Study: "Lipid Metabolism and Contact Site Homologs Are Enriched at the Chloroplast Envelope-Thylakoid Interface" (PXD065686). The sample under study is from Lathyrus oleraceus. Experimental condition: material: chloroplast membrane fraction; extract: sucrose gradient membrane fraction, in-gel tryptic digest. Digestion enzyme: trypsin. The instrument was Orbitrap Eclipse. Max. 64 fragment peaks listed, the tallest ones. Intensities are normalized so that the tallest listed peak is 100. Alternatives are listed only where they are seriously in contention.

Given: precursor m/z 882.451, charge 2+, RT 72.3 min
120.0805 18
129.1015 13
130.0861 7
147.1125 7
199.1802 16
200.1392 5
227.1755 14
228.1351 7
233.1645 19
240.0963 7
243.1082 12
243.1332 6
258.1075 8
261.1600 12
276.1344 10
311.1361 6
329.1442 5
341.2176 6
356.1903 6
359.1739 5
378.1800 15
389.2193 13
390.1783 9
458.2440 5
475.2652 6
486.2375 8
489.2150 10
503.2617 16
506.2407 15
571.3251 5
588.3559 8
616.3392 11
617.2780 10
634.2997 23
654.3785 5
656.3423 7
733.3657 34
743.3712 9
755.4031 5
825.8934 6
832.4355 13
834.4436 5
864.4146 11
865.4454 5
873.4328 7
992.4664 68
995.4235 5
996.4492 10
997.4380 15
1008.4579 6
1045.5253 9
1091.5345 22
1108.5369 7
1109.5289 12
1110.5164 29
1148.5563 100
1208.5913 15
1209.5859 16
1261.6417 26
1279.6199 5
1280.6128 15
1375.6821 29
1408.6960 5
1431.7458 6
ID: IFQNLGVC(cam)VVQQC(cam)AK (prob. 0.99)
Mods: carbamidomethylation on C8 and carbamidomethylation on C13 | Formula: C76H126N22O22S2 | Monoisotopic mass: 1762.8858 Da | Explained intensity: 65% | Cleavages seen: 12 of 14 | Species: Pisum sativum | Measured neutral mass: 1762.887 Da | Order taken from the database: I1-F2, C13-A14
Fragment assignments:
120.0805 18 imm(F)
129.1015 13 y(1)-H2O
130.0861 7 y(1)-NH3
147.1125 7 y(1)
199.1802 16 ?
200.1392 5 y(2)-H2O
227.1755 14 ?
228.1351 7 int(NL)
233.1645 19 a(2)
240.0963 7 ?
243.1082 12 int(QN)
243.1332 6 ?
258.1075 8 ?
261.1600 12 b(2)
276.1344 10 int(FQ)
311.1361 6 ?
329.1442 5 ?
341.2176 6 ?
356.1903 6 int(QNL)
359.1739 5 int(VC(cam)V)
378.1800 15 y(3)
389.2193 13 b(3)
390.1783 9 int(FQN)
458.2440 5 int(VC(cam)VV)
475.2652 6 a(4)
486.2375 8 b(4)-NH3
489.2150 10 y(4)-NH3
503.2617 16 b(4)
506.2407 15 y(4)
571.3251 5 ?
588.3559 8 ?
616.3392 11 ?
617.2780 10 y(5)-NH3
634.2997 23 y(5)
654.3785 5 ?
656.3423 7 b(6)-NH3
733.3657 34 y(6)
743.3712 9 ?
755.4031 5 b(7)-NH3
825.8934 6 ?
832.4355 13 y(7)
834.4436 5 ?
864.4146 11 ?
865.4454 5 ?
873.4328 7 ?
992.4664 68 y(8)
995.4235 5 ?
996.4492 10 ?
997.4380 15 ?
1008.4579 6 ?
1045.5253 9 ?
1091.5345 22 y(9)
1108.5369 7 ?
1109.5289 12 ?
1110.5164 29 ?
1148.5563 100 y(10)
1208.5913 15 ?
1209.5859 16 ?
1261.6417 26 y(11)
1279.6199 5 ?
1280.6128 15 ?
1375.6821 29 y(12)
1408.6960 5 ?
1431.7458 6 ?